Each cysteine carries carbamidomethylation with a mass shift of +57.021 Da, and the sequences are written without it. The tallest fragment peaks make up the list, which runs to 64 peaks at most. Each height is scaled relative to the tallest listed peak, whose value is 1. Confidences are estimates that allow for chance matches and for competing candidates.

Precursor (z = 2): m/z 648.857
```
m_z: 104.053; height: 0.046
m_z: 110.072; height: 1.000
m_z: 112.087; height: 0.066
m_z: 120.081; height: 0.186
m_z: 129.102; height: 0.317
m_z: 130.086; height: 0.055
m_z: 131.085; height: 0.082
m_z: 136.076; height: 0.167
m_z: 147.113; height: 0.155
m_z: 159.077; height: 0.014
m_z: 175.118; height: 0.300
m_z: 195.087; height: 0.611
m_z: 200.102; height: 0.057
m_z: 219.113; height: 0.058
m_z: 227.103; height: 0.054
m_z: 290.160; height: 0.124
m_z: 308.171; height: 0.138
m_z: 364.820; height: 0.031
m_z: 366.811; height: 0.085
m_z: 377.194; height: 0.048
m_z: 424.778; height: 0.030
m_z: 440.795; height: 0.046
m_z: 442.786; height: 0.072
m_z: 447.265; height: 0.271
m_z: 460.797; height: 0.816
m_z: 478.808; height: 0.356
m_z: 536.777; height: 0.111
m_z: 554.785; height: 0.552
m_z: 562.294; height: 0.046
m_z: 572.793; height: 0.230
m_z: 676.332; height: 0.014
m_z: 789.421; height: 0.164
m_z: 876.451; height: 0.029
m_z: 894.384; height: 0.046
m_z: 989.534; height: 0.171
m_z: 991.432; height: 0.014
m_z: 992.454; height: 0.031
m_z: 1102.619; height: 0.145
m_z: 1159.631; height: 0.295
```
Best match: HGLSILNDSGKR 99%
Molecular formula: C54H93N19O18
Theoretical neutral mass: 1295.6946 Da
Intensity explained: 48%
Backbone bonds with an ion: 8 of 11
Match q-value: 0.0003
Assignments:
```
m_z: 104.053; height: 0.046; assignment: n/a
m_z: 110.072; height: 1.000; assignment: imm(H)
m_z: 112.087; height: 0.066; assignment: imm(R-NH3)
m_z: 120.081; height: 0.186; assignment: n/a
m_z: 129.102; height: 0.317; assignment: n/a
m_z: 130.086; height: 0.055; assignment: n/a
m_z: 131.085; height: 0.082; assignment: n/a
m_z: 136.076; height: 0.167; assignment: n/a
m_z: 147.113; height: 0.155; assignment: n/a
m_z: 159.077; height: 0.014; assignment: n/a
m_z: 175.118; height: 0.300; assignment: y1
m_z: 195.087; height: 0.611; assignment: b2
m_z: 200.102; height: 0.057; assignment: n/a
m_z: 219.113; height: 0.058; assignment: n/a
m_z: 227.103; height: 0.054; assignment: n/a
m_z: 290.160; height: 0.124; assignment: b3-H2O
m_z: 308.171; height: 0.138; assignment: b3
m_z: 364.820; height: 0.031; assignment: n/a
m_z: 366.811; height: 0.085; assignment: n/a
m_z: 377.194; height: 0.048; assignment: b4-H2O
m_z: 424.778; height: 0.030; assignment: n/a
m_z: 440.795; height: 0.046; assignment: n/a
m_z: 442.786; height: 0.072; assignment: n/a
m_z: 447.265; height: 0.271; assignment: y4
m_z: 460.797; height: 0.816; assignment: n/a
m_z: 478.808; height: 0.356; assignment: n/a
m_z: 536.777; height: 0.111; assignment: n/a
m_z: 554.785; height: 0.552; assignment: n/a
m_z: 562.294; height: 0.046; assignment: y5
m_z: 572.793; height: 0.230; assignment: n/a
m_z: 676.332; height: 0.014; assignment: y6
m_z: 789.421; height: 0.164; assignment: y7
m_z: 876.451; height: 0.029; assignment: n/a
m_z: 894.384; height: 0.046; assignment: n/a
m_z: 989.534; height: 0.171; assignment: y9
m_z: 991.432; height: 0.014; assignment: n/a
m_z: 992.454; height: 0.031; assignment: n/a
m_z: 1102.619; height: 0.145; assignment: y10
m_z: 1159.631; height: 0.295; assignment: y11
```

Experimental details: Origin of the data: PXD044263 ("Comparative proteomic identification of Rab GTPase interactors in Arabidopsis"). Species sampled: Arabidopsis thaliana. Recorded for this sample: strain: Col-0; material: roots; treatment: naphthyl acetic acid; dose: 5 µM; time: 3 days after treatment (17 days growth); medium: 0.3x Murashige and Skoog, 1% sucrose, liquid; extract: anti-GFP co-immunoprecipitation of crosslinked microsomes. Proteolytic enzyme: trypsin. The instrument in this experiment was Q Exactive.